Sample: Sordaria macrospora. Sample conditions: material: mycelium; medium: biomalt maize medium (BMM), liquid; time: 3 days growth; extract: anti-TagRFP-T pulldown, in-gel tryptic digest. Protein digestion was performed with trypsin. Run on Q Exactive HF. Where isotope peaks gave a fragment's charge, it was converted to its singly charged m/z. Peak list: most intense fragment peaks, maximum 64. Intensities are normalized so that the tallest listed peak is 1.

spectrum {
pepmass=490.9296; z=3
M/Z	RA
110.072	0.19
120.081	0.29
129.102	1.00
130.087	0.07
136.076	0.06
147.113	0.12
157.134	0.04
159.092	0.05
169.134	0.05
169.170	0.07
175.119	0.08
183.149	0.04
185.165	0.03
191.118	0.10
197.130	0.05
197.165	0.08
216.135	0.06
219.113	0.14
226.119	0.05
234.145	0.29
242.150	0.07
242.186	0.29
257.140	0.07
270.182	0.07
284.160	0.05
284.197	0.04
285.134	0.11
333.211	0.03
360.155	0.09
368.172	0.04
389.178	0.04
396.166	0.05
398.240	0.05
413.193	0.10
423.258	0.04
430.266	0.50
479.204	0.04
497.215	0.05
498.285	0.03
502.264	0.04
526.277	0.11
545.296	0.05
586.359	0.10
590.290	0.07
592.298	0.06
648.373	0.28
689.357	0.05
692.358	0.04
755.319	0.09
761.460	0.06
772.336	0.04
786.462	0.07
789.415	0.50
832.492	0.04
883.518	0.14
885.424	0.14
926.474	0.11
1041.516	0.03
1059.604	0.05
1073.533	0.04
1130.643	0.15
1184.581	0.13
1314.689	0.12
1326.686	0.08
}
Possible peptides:
#1 [+57.0215]-VLQFHPFDPVSK, 0.85
Modifications: carbamidomethylation on the N-terminus
Monoisotopic mass: 1469.7667 Da
Mass error: +0.2 ppm
Intensity explained: 65%
Protein: Plasma membrane ATPase (SMACR_02399, A0A8S8ZI81)
Peaks accounted for:
110.072  imm(H)
120.081  imm(F)
129.102  a1
130.087  y1-NH3
147.113  y1
169.134  internal PV-CO
197.130  internal PV
216.135  y2-H2O
234.145  y2
242.150  internal LQ
242.186  a2
257.140  internal FH-CO
270.182  b2
284.160  internal PVS
285.134  internal FH
333.211  y3
360.155  internal PFD
398.240  b3
413.193  internal QFH
430.266  y4
497.215  internal HPFD
526.277  internal LQFH
545.296  y5
592.298  y10-H2O²⁺
692.358  y6
789.415  y7
1041.516  b8
1073.533  y9
1184.581  y10-NH3
1314.689  y11